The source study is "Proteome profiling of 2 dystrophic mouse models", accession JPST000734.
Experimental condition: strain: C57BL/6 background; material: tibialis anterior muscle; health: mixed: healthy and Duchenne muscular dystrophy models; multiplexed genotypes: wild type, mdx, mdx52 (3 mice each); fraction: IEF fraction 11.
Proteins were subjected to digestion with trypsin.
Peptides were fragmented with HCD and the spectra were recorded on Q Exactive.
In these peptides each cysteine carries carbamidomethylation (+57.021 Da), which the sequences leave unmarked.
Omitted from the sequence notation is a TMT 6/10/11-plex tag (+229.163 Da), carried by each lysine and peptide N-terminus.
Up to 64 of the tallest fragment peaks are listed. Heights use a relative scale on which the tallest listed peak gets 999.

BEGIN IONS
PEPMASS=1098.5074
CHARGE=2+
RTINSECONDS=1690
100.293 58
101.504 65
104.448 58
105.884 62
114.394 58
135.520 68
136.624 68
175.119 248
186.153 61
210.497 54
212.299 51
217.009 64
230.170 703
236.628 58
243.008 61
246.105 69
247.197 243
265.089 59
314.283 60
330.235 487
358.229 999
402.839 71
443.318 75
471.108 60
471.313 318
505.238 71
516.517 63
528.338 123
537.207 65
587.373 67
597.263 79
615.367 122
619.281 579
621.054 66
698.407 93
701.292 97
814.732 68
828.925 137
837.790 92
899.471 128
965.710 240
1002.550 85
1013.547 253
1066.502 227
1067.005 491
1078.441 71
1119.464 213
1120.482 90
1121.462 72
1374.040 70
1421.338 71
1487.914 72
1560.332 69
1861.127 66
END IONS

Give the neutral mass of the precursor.
Multiplying (m/z − 1.00728) by 2 gives a neutral mass of 2195.000 Da.

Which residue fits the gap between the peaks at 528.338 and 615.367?
Peak-to-peak difference 87.029; matches serine (S), residue mass 87.032.

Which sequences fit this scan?
QLGSM[+15.9949]SLDEQQDNSNER
Assignment confidence: 99%

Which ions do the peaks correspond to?
b1 at 358.229; tag ion at 230.170; y5 at 619.281; p-64(2+) M+1 at 1067.005; a1 at 330.235; b2 at 471.313; b8-64 at 1013.547; y1 at 175.119; p-64(2+) at 1066.502; y9 at 1119.464; b3 at 528.338; b4 at 615.367; b5-64 at 698.407; a2 at 443.318; y4 at 505.238; a4 at 587.373

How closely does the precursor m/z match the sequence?
The computed m/z is 1098.5054; the error is therefore +1.8 ppm.

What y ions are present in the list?
y1, y4, y5 and y9.

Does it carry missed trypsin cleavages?
Count: 0.

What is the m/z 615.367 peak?
m/z 615.367 corresponds to b4, i.e. the first 4 residues (QLGS), charge 1+.